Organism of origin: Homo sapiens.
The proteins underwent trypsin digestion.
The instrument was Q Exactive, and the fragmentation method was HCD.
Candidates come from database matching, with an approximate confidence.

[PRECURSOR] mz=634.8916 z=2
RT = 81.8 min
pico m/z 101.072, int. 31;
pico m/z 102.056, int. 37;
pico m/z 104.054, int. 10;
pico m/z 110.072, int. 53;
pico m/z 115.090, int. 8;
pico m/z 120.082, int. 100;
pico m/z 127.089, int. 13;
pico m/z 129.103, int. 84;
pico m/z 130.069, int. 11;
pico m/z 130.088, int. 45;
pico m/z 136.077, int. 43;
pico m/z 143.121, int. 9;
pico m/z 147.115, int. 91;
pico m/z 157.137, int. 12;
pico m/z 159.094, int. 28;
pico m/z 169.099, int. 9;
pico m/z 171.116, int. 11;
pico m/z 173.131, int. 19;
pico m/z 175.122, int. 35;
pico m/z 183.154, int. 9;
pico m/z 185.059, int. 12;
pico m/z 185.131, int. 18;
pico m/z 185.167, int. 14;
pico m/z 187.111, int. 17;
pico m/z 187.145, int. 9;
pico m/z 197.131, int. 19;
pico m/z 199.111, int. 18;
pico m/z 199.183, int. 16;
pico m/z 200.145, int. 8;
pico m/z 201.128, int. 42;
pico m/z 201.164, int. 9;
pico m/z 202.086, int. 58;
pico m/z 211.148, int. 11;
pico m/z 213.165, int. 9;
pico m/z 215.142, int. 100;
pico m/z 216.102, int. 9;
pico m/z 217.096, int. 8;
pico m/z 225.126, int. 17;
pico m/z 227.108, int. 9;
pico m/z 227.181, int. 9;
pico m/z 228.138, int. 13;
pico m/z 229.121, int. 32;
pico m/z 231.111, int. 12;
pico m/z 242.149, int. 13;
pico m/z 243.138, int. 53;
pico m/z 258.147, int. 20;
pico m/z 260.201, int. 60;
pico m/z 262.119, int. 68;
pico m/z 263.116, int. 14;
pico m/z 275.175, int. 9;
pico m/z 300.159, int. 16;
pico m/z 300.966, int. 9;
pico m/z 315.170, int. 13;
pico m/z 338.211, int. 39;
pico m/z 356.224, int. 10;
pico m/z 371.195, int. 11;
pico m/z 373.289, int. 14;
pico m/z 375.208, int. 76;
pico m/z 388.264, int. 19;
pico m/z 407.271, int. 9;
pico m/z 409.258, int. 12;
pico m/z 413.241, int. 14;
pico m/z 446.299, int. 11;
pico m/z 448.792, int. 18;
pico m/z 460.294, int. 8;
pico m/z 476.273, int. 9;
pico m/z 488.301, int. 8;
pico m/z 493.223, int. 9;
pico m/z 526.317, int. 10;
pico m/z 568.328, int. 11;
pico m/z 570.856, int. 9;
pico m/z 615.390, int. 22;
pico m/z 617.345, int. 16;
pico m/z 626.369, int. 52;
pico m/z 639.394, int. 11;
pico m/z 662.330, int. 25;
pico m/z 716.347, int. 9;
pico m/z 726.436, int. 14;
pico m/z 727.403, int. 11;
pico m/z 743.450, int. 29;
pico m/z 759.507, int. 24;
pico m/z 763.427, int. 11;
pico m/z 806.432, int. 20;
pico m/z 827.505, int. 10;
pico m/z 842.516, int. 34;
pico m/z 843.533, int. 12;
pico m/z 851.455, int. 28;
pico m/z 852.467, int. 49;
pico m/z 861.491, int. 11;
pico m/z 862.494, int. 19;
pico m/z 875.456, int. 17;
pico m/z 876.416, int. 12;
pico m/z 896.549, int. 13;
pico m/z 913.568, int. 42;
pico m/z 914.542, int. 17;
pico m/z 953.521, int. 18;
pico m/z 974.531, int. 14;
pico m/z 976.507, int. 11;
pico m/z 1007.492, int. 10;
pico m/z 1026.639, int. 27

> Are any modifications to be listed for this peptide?
No, nothing to report.

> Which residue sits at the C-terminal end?
Lysine [K].

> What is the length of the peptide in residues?
11 residues in total.

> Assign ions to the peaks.
215.142 a2+; 147.115 y1+; 129.103 y1-H2O+; 243.138 b2+; 626.369 precursor-NH3++; 130.088 y1-NH3+; 913.568 y8+; 338.211 b3-H2O+; 102.056 a1+; 842.516 y7+; 101.072 immonium Q; 743.450 y6+; 1026.639 y9+; 615.390 y5+; 258.147 y2-NH3+; 388.264 y3+; 225.126 b2-H2O+; 726.436 y6-NH3+; 413.241 y7-NH3++; 526.317 b5+; 356.224 b3+; 275.175 y2+

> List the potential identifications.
{"EILAVQNLLQK": 0.99}

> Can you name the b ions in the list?
b2, b3 and b5.

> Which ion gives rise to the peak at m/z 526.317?
m/z 526.317 is labelled b5+, which refers to the first 5 residues (EILAV), charge 1+.

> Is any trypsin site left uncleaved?
There are none.